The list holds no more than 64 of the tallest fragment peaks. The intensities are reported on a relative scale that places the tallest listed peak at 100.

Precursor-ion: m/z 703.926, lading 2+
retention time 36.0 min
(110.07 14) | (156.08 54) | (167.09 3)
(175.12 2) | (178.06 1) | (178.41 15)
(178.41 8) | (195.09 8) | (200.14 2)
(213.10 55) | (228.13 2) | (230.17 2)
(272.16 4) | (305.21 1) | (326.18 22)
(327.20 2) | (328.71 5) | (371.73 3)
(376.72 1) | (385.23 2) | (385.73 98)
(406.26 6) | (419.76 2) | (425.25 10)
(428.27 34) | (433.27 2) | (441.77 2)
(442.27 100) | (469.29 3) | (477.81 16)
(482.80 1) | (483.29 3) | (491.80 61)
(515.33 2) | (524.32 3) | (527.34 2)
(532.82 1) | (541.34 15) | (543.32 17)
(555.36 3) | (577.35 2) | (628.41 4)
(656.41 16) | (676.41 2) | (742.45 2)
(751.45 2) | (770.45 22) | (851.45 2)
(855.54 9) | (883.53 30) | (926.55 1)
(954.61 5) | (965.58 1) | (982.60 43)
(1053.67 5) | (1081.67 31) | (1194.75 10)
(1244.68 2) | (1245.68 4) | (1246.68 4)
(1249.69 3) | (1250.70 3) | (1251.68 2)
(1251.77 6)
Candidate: [TMTpro]-THINIVVIGH (very high)
PTMs: a TMTpro tag on the N-terminus | Elemental formula: C58[13C]7H108N16[15N]2O16 | Calculated mass: 1405.8366 Da | Bonds covered: 9 of 9 | Neutral mass: 1405.837 Da | Order not shown by the fragments: none
Identified fragments: 156.08: y1 | 213.10: y2 | 326.18: y3 | 425.25: y4 | 524.32: y5 | 751.45: y7 | 406.26: b1 | 543.32: b2 | 656.41: b3 | 770.45: b4 | 883.53: b5 | 442.27: b5^2 | 982.60: b6 | 491.80: b6^2 | 1081.67: b7 | 541.34: b7^2 | 1194.75: b8 | 1251.77: b9 | 195.09: y2-H2O | 433.27: b5-H2O^2 | 965.58: b6-NH3 | 482.80: b6-H2O^2 | 483.29: b6-NH3^2 | 532.82: b7-NH3^2 | 515.33: a2 | 628.41: a3 | 742.45: a4 | 855.54: a5 | 954.61: a6 | 1053.67: a7 | 200.14: internal-IN-CO | 228.13: internal-IN | 327.20: internal-NIV | 110.07: immonium H | 305.21: tag ion

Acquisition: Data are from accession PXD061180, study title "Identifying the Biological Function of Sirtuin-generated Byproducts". The sample was obtained from Homo sapiens. The enzyme used for digestion was trypsin. Acquired on Orbitrap Fusion Lumos with HCD.